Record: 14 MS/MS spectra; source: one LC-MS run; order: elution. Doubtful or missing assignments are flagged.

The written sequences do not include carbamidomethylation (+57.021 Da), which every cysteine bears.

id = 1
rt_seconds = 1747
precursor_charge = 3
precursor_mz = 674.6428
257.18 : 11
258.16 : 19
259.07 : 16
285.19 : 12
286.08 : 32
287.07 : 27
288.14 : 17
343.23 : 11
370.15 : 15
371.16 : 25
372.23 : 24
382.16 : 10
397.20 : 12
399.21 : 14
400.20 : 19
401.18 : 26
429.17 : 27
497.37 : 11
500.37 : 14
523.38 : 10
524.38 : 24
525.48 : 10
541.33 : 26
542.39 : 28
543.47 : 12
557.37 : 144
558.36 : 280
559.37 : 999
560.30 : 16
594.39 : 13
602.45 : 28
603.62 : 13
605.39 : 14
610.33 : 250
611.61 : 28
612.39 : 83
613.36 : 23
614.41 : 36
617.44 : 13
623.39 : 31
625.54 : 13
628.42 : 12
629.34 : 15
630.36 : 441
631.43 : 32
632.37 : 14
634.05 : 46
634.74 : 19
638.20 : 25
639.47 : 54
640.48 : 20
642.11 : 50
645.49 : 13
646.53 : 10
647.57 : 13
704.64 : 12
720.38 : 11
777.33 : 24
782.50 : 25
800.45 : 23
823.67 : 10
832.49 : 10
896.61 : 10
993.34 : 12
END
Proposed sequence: KTEPSAWTQDTGDTNAN(+0.98)GK (0.55) / KTEPSAWTQDTGDTN(+0.98)ANGK (0.25)
The doubt is over which residue is modified.
Explained peaks under the best match:
b6 614.41
b11++ 623.39
y8 777.33
b7-H2O 782.50
b7 800.45

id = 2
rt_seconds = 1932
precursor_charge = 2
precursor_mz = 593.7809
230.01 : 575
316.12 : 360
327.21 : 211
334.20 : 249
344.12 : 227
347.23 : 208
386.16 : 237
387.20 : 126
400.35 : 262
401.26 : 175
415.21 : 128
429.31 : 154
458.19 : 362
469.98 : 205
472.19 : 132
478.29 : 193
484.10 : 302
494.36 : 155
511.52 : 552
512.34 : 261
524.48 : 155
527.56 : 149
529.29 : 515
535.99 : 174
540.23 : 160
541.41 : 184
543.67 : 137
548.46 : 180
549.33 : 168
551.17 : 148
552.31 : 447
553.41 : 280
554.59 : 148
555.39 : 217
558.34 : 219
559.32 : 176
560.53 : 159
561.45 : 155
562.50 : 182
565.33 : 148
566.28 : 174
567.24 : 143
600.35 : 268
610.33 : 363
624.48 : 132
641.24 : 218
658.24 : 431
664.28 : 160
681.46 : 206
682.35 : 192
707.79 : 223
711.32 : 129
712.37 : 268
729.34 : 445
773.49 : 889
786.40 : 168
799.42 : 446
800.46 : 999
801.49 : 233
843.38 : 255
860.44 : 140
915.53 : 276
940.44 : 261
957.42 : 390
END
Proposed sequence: VLNMAAENNPN (0.99)
Share of listed intensity explained: 27%; Cleavages seen: 6 of 10
Explained peaks:
y2 230.01
b3 327.21
y3 344.12
y4 or b4 458.19
b5 529.29
b6 600.35
y6-NH3 641.24
y6 658.24
b7-H2O or y7-H2O 711.32
y7 729.34
b8 843.38
y8 860.44
b9-NH3 940.44
b9 957.42

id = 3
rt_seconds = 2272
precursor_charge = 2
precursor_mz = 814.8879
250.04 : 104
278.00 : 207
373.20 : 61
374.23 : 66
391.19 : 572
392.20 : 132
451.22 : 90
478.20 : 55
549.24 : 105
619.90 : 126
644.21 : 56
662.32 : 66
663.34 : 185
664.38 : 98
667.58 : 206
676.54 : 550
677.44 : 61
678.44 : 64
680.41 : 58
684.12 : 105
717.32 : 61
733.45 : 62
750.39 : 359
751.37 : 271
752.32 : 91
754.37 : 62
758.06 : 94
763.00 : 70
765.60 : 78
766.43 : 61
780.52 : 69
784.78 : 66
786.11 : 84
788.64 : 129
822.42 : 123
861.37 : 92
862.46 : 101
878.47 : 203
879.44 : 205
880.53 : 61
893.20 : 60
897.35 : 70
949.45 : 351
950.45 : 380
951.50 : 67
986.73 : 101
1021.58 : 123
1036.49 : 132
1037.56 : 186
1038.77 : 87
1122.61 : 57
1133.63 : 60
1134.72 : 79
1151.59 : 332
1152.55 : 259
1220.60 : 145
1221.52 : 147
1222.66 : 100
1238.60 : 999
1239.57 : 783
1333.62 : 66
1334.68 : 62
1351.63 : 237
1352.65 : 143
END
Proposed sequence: NYISN(+0.98)SAQSNGTLMK (0.65) / NYISNSAQSN(+0.98)GTLMK (0.25)
The doubt is over which residue is modified.
Explained peaks under the best match:
a2 250.04
b2 or y2 278.00
y3 or b3 391.19
b4 478.20
y5 549.24
y12++ 619.90
b6-H2O 662.32
y6 663.34
y6 13C 664.38
y13++ 676.54
b6 680.41
y7 750.39
b7 751.37
b7 13C 752.32
y14++ 758.06
b8-H2O 861.37
y8 878.47
b8 879.44
b8 13C 880.53
y9 949.45
y10 1036.49
y11-H2O 1133.63
y11 1151.59
y11 13C 1152.55
y12-H2O or b12-H2O 1220.60
b12-NH3 or y12-NH3 1221.52
y12 1238.60
y12 13C 1239.57
y13 or b13 1351.63

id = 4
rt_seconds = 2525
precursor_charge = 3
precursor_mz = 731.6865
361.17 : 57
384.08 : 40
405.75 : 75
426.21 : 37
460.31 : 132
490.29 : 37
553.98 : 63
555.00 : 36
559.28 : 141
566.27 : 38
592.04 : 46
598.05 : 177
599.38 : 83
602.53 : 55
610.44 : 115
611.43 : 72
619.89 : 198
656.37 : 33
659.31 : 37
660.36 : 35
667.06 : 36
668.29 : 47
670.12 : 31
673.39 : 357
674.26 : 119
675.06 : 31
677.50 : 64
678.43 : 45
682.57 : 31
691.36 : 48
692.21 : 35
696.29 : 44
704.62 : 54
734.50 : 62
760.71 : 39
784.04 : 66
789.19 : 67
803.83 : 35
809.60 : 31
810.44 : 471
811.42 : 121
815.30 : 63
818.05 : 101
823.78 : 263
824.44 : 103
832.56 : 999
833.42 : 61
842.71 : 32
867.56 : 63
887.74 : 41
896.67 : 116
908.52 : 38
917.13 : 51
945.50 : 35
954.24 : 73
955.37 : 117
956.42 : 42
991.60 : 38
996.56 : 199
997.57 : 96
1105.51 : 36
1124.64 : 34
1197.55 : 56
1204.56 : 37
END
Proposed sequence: (+27.99)-GNSDKPVNDNQWHNVVVSR (0.80) / GNS(+27.99)DKPVNDNQWHNVVVSR (0.05)
The doubt is over which residue is modified.
Explained peaks under the best match:
y3 361.17
b4-H2O 384.08
y7++ 405.75
y4 460.31
y5 559.28
y15+++ 598.05
b11++ 599.38
y10++ 619.89
y6-NH3 656.37
y6 673.39
y6 13C 674.26
y11++ 677.50
y12++ 734.50
y13++ 784.04
y7 810.44
y7 13C 811.42
b14++ 818.05
y14++ 832.56
b15++ 867.56
y15++ 896.67
b9 955.37
b9 13C 956.42
y8 996.56
y9 1124.64
b11 1197.55

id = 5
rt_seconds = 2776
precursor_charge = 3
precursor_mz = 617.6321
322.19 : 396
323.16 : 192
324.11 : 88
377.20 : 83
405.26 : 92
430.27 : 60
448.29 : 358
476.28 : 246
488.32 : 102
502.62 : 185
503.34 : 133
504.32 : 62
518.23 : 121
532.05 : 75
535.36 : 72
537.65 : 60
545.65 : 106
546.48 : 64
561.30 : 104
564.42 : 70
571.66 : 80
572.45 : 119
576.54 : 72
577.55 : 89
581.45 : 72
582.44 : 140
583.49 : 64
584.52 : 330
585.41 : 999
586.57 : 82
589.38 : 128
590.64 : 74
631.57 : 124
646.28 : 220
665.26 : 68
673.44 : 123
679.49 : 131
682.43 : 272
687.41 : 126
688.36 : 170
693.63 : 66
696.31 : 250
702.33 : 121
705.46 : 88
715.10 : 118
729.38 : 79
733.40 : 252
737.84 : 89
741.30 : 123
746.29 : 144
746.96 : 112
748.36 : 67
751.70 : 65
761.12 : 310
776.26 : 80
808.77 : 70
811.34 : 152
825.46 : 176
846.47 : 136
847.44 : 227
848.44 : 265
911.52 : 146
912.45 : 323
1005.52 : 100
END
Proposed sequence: (+27.99)-NSEEPYKEIDGIATTR (0.70) / NS(+27.99)EEPYKEIDGIATTR (0.15)
The doubt is over which residue is modified.
Explained peaks under the best match:
y3 377.20
y4-H2O 430.27
y4 448.29
y9++ or b4 488.32
b8++ 503.34
y5 561.30
b5 585.41
b5 13C 586.57
y12++ 682.43
b12++ 702.33
y7 733.40
y13++ 746.96
b6 748.36
y14++ 811.34
y8 846.47
b8 1005.52

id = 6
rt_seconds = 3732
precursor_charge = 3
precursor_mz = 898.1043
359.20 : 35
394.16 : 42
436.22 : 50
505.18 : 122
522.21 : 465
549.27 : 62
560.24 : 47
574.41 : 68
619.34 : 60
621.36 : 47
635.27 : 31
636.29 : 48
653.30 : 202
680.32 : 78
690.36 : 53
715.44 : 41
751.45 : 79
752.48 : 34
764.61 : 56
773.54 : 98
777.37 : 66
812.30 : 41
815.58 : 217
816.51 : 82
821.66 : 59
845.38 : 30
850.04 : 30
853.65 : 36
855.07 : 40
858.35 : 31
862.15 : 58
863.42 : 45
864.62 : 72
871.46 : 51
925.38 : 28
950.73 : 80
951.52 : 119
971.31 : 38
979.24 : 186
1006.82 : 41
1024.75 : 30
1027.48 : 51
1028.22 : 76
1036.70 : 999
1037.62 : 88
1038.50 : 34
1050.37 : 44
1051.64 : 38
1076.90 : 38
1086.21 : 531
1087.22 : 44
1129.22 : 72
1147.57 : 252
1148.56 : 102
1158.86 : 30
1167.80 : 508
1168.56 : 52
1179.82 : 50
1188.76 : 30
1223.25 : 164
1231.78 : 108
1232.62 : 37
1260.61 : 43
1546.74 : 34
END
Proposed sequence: VMQYVNGATTTHQ(+0.98)LPVAEAMLTCR (0.65) / VMQYVN(+0.98)GATTTHQLPVAEAMLTCR (0.10)
The doubt is over which residue is modified.
Explained peaks under the best match:
b3 359.20
y3 436.22
b4-NH3 505.18
b4 522.21
y4 549.27
y10++ 574.41
b5 621.36
y18+++ 653.30
y5 680.32
y6 751.45
y6 13C 752.48
b14++ 773.54
y22-H2O+++ 815.58
b8-H2O 845.38
b16++ 871.46
y17++ 950.73
y8 951.52
y18++ 979.24
y19++ 1036.70
y20++ 1086.21
b21++ 1129.22
y10 1147.57
y21++ 1167.80
b22++ 1179.82
y22++ 1231.78
y11 1260.61

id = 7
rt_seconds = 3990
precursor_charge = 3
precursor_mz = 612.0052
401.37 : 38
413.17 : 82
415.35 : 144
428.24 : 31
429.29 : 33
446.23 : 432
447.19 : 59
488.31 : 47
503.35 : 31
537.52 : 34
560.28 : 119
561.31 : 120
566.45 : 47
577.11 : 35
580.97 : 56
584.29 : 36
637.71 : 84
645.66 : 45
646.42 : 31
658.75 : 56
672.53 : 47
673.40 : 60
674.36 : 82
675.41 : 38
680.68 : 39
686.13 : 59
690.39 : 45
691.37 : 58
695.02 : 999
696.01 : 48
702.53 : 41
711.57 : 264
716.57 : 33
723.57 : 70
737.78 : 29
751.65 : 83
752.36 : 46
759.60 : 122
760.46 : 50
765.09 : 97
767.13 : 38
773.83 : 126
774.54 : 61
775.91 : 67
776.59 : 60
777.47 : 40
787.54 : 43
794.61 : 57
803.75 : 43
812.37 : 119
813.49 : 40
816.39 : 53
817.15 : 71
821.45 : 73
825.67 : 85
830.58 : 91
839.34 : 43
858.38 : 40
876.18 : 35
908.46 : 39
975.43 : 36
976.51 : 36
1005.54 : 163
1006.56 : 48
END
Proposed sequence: (+27.99)-RVEFLRPSFIDGTIR (0.70)
Explained peaks:
b3 413.17
b6++ 415.35
y4-H2O 428.24
y4 446.23
y4 13C 447.19
y9++ 503.35
b4 560.28
y5 561.31
b10++ or y11++ 637.71
b5 673.40
y6 674.36
y6 13C 675.41
b11++ 695.02
y12++ 711.57
b13-H2O++ 765.09
b13++ 773.83
y13++ 775.91
b6-NH3 812.37
b6-NH3 13C 813.49
y7 821.45
y14++ 825.67
b14++ 830.58
y9 1005.54
y9 13C 1006.56

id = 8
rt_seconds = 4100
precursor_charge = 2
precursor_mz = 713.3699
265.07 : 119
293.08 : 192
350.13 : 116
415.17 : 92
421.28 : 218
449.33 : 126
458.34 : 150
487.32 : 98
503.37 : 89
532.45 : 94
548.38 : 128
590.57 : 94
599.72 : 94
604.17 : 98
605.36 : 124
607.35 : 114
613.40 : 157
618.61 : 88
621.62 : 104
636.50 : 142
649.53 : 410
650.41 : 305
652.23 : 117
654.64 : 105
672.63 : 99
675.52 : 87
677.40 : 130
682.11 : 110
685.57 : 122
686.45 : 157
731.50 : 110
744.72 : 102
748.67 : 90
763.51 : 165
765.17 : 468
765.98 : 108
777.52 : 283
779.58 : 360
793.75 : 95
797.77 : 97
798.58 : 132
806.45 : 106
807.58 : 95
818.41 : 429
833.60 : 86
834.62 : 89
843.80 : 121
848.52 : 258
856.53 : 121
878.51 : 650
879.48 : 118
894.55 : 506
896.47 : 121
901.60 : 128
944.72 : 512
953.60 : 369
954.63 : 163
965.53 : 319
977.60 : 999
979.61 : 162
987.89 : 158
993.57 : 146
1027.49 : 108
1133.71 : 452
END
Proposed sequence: YEGVVDIFQT(+27.99)VK (0.85)
Share of listed intensity explained: 29%; Cleavages seen: 7 of 11
Explained peaks:
b2 293.08
b3 350.13
a4 421.28
b4 449.33
y4 503.37
b5 548.38
y5 650.41
y6 763.51
y7 878.51
y7 13C 879.48
y8 977.60
y10 1133.71

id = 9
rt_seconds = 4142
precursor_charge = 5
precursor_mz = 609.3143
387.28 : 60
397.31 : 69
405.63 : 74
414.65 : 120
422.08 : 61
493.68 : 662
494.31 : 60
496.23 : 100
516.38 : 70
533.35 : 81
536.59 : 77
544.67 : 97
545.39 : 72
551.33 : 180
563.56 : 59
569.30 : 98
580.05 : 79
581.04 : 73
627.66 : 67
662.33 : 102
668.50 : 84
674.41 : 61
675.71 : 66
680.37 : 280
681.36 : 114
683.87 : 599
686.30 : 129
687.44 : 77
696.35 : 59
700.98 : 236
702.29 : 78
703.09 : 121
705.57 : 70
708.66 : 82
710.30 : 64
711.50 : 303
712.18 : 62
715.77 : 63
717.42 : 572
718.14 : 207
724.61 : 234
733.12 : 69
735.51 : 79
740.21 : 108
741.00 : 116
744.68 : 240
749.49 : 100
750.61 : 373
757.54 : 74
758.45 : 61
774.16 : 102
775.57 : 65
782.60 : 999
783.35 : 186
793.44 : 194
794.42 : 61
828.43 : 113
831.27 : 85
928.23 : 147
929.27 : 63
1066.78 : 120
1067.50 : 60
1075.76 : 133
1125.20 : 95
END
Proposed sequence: FYNRPLHCVFNDTRLDTVLEEFKK selected as M+1 (0.90)
Share of listed intensity explained: 52%; Cleavages seen: 8 of 23
Explained peaks:
y12+++ 493.68
y4-H2O 533.35
b8++ 544.67
y4 551.33
y5-H2O 662.33
y5 680.37
y5 13C 681.36
b16+++ 683.87
b17+++ 717.42
y12++ 740.21
b18+++ 750.61
b12++ 782.60
y6 793.44
y6 13C 794.42
b20+++ 831.27
y15++ 928.23
b17++ 1075.76
b18++ 1125.20

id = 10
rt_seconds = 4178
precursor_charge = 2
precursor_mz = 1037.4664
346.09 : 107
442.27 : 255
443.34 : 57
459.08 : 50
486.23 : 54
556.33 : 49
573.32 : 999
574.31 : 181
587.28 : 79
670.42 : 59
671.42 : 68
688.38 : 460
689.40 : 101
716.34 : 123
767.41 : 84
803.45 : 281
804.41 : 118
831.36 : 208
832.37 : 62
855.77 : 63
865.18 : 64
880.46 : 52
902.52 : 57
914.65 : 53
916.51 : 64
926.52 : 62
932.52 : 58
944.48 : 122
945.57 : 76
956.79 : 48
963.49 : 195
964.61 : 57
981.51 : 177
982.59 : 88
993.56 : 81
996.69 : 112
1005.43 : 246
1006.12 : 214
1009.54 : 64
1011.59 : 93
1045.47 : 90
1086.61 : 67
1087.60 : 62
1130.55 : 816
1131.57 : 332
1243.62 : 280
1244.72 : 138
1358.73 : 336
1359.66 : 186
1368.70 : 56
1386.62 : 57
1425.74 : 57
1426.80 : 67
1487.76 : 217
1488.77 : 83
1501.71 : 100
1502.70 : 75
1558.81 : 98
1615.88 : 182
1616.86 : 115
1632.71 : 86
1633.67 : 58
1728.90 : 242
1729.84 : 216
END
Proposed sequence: (+27.99)-WMLGAEDLTPEDDMPIGR (0.90)
Share of listed intensity explained: 76%; Cleavages seen: 13 of 17
Explained peaks:
b2 346.09
y4 442.27
y4 13C 443.34
y5-NH3 556.33
y5 573.32
y5 13C 574.31
b5 587.28
y6-H2O 670.42
y6 688.38
y6 13C 689.40
b6 716.34
y7 803.45
y7 13C 804.41
b7 831.36
b7 13C 832.37
y16++ 865.18
a8 916.51
b8-H2O 926.52
y8 932.52
b8 944.48
b8 13C 945.57
y9-H2O 1011.59
b9 1045.47
y10 1130.55
y10 13C 1131.57
y11 1243.62
y11 13C 1244.72
y12 1358.73
y12 13C 1359.66
b12-H2O 1368.70
b12 1386.62
y13 1487.76
y13 13C 1488.77
b13 1501.71
b13 13C 1502.70
y14 1558.81
y15 1615.88
y15 13C 1616.86
b14 1632.71
b14 13C 1633.67
y16 1728.90

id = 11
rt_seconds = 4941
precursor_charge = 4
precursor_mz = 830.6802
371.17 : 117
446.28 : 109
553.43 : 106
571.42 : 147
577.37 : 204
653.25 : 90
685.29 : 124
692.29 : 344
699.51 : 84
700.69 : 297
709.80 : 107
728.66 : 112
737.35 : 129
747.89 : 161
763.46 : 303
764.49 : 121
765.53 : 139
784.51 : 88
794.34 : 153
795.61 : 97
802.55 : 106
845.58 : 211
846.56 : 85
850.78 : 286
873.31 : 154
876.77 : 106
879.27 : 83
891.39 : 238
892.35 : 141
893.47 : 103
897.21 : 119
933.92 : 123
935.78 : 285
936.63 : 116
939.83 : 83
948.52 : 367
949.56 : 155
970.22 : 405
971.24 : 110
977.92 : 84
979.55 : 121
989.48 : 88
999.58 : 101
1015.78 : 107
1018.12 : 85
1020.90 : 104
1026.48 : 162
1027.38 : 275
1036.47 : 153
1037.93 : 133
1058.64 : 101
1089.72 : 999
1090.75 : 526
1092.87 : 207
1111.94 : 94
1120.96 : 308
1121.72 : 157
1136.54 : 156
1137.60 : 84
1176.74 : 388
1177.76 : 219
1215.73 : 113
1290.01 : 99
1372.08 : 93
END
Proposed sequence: LELFPVELEKDSEGLGISIIGMGAGADMGLEK selected as M+1 (0.99)
Share of listed intensity explained: 35%; Cleavages seen: 14 of 31
Explained peaks:
y4 446.28
y5 577.37
y6 692.29
b6 699.51
y7 763.46
y7 13C 764.49
b13++ 765.53
b15++ 850.78
b16++ 879.27
y9 891.39
y9 13C 892.35
b17++ 935.78
y28+++ 939.83
y10 948.52
y10 13C 949.56
b18-H2O++ 970.22
b21++ 1120.96
y12 1136.54
y12 13C 1137.60
b27++ 1372.08

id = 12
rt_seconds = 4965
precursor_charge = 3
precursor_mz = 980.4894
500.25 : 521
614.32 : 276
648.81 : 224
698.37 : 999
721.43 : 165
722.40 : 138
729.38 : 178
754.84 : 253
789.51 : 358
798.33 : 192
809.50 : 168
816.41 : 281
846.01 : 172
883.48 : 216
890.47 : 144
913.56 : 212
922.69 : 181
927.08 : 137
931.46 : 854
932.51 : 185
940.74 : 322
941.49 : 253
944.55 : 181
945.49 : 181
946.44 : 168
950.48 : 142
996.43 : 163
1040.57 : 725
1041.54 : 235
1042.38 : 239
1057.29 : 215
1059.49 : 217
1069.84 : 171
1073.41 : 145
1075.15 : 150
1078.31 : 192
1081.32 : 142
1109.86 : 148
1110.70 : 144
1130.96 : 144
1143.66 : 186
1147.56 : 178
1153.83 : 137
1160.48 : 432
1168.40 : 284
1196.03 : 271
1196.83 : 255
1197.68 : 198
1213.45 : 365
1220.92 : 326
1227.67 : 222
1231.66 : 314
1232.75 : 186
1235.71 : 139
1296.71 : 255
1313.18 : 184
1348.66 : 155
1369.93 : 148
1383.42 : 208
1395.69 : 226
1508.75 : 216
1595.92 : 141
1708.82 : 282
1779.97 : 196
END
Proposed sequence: KPS(+27.99)ETQELVQQVLSLATQDSDNPDLR (0.55) / KPSET(+27.99)QELVQQVLSLATQDSDNPDLR (0.15)
The doubt is over which residue is modified.
Explained peaks under the best match:
y4 500.25
y5 614.32
b11++ 648.81
b12++ 698.37
y6 729.38
b13++ 754.84
b14-H2O++ 789.51
b14++ or y7-H2O 798.33
y7 816.41
b15-H2O++ 846.01
b16++ 890.47
y8 931.46
y8 13C 932.51
b17++ 940.74
b8 941.49
y17++ 950.48
b9 1040.57
b9 13C 1041.54
y9 1059.49
y10 1160.48
b22++ 1220.92
y11 1231.66
y11 13C 1232.75
y22++ 1235.71
b11 1296.71
y24-H2O++ 1348.66
b25++ 1383.42
b12 1395.69
b13 1508.75
b14 1595.92
b15 1708.82
b16 1779.97

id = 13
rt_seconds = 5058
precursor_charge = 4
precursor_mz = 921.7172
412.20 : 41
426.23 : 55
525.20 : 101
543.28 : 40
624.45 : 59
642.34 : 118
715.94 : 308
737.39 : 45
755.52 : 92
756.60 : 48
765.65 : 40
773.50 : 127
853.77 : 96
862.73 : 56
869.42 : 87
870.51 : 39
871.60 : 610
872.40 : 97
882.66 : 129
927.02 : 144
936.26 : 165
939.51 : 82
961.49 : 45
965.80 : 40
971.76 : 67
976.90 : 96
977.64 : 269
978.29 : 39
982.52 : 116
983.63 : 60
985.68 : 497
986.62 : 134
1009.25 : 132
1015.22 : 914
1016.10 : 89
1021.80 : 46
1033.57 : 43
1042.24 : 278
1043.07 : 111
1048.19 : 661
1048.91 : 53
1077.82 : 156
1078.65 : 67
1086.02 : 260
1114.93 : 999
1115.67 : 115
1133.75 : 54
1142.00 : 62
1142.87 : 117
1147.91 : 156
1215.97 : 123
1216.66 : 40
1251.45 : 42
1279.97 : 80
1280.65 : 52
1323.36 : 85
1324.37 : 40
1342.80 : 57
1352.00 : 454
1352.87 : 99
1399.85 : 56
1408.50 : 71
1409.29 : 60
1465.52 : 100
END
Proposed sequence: DGAVSLVINLGSGAFEAIVEPVN(+0.98)GKFNDNAWHDVK (0.90)
Share of listed intensity explained: 70%; Cleavages seen: 17 of 34
Explained peaks:
b5-H2O 412.20
b6-H2O 525.20
b6 543.28
b7-H2O 624.45
b7 642.34
y12++ 715.94
b8 or y6 755.52
y13++ 773.50
y23+++ 853.77
y7 or b9 869.42
y15++ 871.60
y24+++ 882.66
y16++ 936.26
y26+++ 939.51
b10 982.52
b10 13C 983.63
y17++ 985.68
y28+++ 1015.22
y18++ 1042.24
y29+++ 1048.19
y19++ 1077.82
y31+++ 1114.93
y32+++ 1147.91
y21++ 1215.97
y22++ 1251.45
y23++ 1279.97
y24++ 1323.36
y25++ 1352.00
b29++ or y27++ 1465.52

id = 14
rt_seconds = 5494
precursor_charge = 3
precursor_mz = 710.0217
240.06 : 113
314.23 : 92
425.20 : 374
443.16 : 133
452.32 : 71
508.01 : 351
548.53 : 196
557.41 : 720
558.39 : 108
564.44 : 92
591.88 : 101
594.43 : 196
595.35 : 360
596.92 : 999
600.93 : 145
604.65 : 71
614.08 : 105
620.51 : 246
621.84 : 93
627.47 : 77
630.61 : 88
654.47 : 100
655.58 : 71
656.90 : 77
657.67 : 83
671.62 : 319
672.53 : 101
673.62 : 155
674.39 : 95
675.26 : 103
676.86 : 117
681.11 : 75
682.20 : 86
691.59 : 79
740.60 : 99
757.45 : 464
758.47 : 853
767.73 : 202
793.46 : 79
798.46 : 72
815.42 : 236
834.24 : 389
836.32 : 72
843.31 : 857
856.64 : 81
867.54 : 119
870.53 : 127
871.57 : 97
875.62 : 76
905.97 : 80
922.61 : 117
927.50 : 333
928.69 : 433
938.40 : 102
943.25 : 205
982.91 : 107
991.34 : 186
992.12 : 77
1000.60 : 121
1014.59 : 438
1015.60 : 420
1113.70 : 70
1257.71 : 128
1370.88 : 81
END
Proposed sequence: EQGQPFQGQLSGLYYNGLK selected as M+1 (0.75) / DQGRPFQGQVSGLYYN(+0.98)GLK (0.10)
Explained peaks under the best match:
b2-H2O 240.06
b4-H2O 425.20
b4 443.16
y9++ 508.01
b10-H2O++ 548.53
b10++ 557.41
y10++ 564.44
b11-H2O++ 591.88
y5 594.43
b11++ 600.93
b12-H2O++ 620.51
y12++ 656.90
b13-H2O++ 676.86
y6 757.45
b14-H2O++ 758.47
b14++ 767.73
b7-NH3 798.46
b7 815.42
y15++ 843.31
y7 870.53
b16++ 905.97
y8 927.50
b18++ or y18-NH3++ 991.34
b9 1000.60
y9 1014.59
b10 1113.70
b12 1257.71

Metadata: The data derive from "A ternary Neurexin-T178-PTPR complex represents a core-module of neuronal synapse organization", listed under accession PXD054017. The study covers Mus musculus and Rattus norvegicus. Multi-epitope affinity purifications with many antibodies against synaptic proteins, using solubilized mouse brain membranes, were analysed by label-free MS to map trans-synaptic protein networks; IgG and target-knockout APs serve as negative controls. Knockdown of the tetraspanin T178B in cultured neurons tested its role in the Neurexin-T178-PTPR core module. Sample details: material: brain membrane fraction; treatment: affinity purification with anti-NRX1-3; method: Orbitrap Elite, CID top10. Peptides were produced with trypsin as the protease. MS/MS fragmentation: CID. Fragment m/z values are accurate only to about 0.5.